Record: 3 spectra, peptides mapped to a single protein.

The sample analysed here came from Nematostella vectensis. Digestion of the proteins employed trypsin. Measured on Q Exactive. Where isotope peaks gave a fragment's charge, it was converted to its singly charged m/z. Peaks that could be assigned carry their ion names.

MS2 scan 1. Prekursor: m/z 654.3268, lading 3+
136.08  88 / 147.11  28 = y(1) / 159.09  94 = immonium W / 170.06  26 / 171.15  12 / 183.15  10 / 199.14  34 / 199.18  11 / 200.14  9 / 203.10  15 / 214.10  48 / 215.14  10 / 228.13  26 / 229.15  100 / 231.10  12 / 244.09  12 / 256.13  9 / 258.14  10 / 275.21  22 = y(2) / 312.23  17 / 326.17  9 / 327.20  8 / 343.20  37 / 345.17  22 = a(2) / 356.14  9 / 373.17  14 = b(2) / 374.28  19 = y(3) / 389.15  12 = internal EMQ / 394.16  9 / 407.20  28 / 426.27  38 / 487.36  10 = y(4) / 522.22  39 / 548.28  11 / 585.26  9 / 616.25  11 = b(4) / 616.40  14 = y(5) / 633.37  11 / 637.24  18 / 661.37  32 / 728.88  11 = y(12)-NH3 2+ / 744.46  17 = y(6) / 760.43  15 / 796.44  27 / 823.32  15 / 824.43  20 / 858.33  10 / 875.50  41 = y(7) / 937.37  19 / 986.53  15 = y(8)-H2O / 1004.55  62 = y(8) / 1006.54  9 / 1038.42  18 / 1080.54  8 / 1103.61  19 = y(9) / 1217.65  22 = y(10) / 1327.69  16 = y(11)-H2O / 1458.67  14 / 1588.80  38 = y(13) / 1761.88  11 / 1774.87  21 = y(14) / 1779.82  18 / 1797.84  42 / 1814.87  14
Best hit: WWDQQNVEMQEIVKK
Assignment confidence: 99%

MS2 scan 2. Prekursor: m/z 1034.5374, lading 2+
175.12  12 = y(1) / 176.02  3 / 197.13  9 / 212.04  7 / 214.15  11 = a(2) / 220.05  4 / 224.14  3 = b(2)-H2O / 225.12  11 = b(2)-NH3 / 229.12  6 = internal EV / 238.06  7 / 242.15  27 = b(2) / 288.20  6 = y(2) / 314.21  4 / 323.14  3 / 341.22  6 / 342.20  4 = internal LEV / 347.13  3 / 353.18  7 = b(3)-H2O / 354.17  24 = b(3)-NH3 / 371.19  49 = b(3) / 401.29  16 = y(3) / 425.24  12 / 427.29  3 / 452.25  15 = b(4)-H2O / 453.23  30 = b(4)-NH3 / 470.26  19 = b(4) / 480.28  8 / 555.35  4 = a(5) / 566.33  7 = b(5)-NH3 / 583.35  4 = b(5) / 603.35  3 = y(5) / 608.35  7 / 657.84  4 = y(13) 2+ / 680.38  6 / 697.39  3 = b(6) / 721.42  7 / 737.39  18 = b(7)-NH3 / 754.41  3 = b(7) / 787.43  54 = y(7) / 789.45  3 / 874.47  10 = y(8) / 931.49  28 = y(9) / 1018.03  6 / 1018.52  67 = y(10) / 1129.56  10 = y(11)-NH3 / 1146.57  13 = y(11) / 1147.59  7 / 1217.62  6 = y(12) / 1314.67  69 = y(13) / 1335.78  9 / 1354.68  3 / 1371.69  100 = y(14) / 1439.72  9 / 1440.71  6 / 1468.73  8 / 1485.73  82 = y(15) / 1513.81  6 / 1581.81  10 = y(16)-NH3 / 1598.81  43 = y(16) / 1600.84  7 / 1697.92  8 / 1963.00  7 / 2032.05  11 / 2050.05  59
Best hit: QLEVLNGPAQSGSPSSDLLR
Assignment confidence: 99%

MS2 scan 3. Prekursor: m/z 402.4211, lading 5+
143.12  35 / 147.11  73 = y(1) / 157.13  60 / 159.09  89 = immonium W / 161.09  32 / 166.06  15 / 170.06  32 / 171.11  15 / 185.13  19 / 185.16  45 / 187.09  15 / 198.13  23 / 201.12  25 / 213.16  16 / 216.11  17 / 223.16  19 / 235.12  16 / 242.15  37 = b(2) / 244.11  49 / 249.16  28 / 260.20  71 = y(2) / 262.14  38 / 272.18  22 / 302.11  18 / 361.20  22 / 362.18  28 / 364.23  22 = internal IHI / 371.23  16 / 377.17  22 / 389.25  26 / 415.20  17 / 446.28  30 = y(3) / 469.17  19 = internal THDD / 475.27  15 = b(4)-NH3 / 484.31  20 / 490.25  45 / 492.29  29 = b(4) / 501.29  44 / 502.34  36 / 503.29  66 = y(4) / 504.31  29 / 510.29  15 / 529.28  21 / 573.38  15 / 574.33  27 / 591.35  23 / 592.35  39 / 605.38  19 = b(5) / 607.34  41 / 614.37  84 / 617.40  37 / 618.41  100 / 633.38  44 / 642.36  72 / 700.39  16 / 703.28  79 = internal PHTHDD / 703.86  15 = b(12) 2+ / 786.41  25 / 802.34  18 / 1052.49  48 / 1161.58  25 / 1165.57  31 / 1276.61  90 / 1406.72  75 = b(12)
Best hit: LQIHIVPHTHDDVGWLK
Assignment confidence: 99%

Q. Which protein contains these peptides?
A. Alpha-mannosidase (NEMVEDRAFT_v1g244860, A7SFA1).

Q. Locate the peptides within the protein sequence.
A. LQIHIVPHTHDDVGWLK (40-56), WWDQQNVEMQEIVKK (104-118), QLEVLNGPAQSGSPSSDLLR (388-407).

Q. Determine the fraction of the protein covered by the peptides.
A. Residues covered: 52; residues in the protein: 1018; coverage: 5%.